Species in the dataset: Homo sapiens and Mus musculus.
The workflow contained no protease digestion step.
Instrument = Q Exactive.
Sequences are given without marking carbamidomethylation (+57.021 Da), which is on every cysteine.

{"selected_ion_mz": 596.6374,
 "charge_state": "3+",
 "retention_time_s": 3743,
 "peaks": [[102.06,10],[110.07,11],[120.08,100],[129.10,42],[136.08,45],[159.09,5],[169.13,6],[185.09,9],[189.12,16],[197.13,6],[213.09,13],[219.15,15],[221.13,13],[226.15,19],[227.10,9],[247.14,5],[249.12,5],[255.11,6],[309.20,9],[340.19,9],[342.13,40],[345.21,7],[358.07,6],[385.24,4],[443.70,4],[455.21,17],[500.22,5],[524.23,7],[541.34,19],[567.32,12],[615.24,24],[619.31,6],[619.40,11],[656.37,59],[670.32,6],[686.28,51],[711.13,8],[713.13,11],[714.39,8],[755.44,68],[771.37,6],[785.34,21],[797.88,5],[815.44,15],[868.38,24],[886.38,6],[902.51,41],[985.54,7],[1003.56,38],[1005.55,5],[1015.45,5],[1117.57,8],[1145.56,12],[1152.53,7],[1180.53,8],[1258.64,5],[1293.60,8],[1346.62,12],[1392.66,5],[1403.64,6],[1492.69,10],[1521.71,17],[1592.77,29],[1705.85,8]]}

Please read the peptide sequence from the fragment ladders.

The neutral mass of the precursor (m/z 596.6374, 3+) is 1786.890 Da.

y ions: C-terminus first, starting mass water plus a proton (19.018):
y2 189.12: +170.10 = a gap (could be A + V, or G + L/I, in either order)
y4 385.24: +196.12 = a gap (could be P + V, in either order)
y5 541.34: +156.10 = R
y6 656.37: +115.03 = D
y7 755.44: +99.07 = V
y8 902.51: +147.07 = F
y9 1003.56: +101.05 = T
From the end of the y ladder to the whole peptide (MH+): 784.34 = residues left unassigned

b-ion ladder, read starting at the N-terminus, from a single proton (1.007):
b2 213.09: +212.08 = a gap (could be D + P, in either order)
b3 342.13: +129.04 = E
b4 455.21: +113.08 = L/I
b5 615.24: +160.03 = C(+57.02)
b6 686.28: +71.04 = A
b7 785.34: +99.06 = V

Reading, N- to C-terminus: [212.08]ELCAVTFVDR[196.12][170.10] (unresolved stretches are given as masses). Read L as L or I.

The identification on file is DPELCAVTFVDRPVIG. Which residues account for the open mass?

212.08: DP, 212.080 by calculation
196.12: PV, 196.121 by calculation
170.10: IG, 170.106 by calculation
Peptide mass: 1786.892 Da (calculated).

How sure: 99%
Matched peaks: {"102.06": "immonium E", "120.08": "immonium F", "169.13": "int PV-CO", "185.09": "a2", "189.12": "y2", "197.13": "int PV", "213.09": "b2", "219.15": "int FV-CO", "221.13": "int TF-CO", "227.10": "int PE", "247.14": "int FV", "249.12": "int TF", "340.19": "int PEL", "342.13": "b3", "385.24": "y4", "455.21": "b4", "500.22": "int PELC", "541.34": "y5", "615.24": "b5", "656.37": "y6", "670.32": "int PELCAV", "686.28": "b6", "755.44": "y7", "785.34": "b7", "868.38": "b8-H2O", "902.51": "y8", "985.54": "y9-H2O", "1003.56": "y9", "1015.45": "b9-H2O"}